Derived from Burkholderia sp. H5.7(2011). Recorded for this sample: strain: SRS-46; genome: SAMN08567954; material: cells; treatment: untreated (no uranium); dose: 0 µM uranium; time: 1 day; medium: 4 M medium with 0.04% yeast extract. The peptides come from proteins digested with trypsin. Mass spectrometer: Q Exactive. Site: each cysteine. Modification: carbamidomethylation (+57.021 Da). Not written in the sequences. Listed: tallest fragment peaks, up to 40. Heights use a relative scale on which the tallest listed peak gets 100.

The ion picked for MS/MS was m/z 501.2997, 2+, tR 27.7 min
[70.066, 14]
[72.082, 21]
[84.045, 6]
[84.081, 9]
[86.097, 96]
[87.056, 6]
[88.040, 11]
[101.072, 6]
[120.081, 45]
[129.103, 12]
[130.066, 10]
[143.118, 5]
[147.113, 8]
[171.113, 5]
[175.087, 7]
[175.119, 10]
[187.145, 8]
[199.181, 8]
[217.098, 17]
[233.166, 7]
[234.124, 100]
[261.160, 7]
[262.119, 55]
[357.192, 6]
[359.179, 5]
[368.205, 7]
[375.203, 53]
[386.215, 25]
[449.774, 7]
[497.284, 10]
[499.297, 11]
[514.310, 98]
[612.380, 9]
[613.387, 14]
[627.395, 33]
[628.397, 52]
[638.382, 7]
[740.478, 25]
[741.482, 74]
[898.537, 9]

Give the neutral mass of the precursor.
By the relation M = (m/z − 1.00728) × 2, M is 1000.585 Da.

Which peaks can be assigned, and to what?
y1 +K: 147.113
y4 +PNR: 514.310
y5 +I: 627.395
y6 +L: 740.478
b2 +NF: 262.119
b3 +L: 375.203
y1-H2O: 129.103
y4-NH3: 497.284
b3-H2O: 357.192
a1: 87.056
a2: 234.124
internal FL-CO: 233.166
internal FL: 261.160
internal PNR: 368.205
imm P: 70.066
imm K-NH3: 84.081
imm L/I: 86.097
imm F: 120.081

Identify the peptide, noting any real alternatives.
1. NFLIPNRK - 99%

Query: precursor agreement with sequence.
The calculated m/z equals 501.2982; accordingly, the error equals +3.0 ppm.